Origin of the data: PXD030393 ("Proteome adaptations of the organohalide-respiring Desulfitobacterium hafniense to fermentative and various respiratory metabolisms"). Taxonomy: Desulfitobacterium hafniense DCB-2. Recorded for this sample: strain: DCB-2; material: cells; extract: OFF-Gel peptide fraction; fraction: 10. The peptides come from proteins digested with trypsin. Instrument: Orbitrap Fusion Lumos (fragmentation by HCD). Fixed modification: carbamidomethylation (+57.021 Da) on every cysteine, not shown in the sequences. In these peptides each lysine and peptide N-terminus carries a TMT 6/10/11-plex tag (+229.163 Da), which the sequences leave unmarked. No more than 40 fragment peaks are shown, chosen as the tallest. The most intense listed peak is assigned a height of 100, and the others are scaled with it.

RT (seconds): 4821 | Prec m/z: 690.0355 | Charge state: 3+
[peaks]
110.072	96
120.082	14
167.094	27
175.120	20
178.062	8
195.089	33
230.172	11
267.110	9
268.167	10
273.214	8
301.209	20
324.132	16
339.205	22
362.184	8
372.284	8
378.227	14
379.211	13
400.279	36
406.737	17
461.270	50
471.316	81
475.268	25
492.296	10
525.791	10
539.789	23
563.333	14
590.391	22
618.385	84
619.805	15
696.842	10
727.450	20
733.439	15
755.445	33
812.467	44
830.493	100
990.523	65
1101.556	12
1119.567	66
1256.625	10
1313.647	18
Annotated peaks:
830.493 → y8
110.072 → imm(H)
618.385 → b4
471.316 → b3
1119.567 → y10
990.523 → y9
812.467 → b6
400.279 → b2
755.445 → b5
195.089 → HG internal
167.094 → HG-28 internal
475.268 → b7^2+
539.789 → b8^2+
339.205 → PGLA internal
590.391 → a4
175.120 → y1
301.209 → b1
727.450 → a5
1313.647 → y12
406.737 → b6^2+
324.132 → GHE internal
733.439 → y7
619.805 → b9^2+
378.227 → b5^2+
563.333 → y5
120.082 → imm(F)
379.211 → y3
1101.556 → y10-18
230.172 → tag ion
1256.625 → y11
268.167 → PGL internal
696.842 → b11^2+
492.296 → y4
267.110 → HE internal
372.284 → a2
362.184 → y3-17
273.214 → a1
Proposed peptide: AVAFHGHECPGLAIGFR
ID confidence: 0.99
PTMs: only the fixed ones | Molecular formula: C91[13C]4H143N26[15N]O23S | Calculated mass: 2067.0675 Da | Precursor mass error: +8.3 ppm | Explained intensity: 94% | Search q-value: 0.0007 | Taxon: Desulfitobacterium hafniense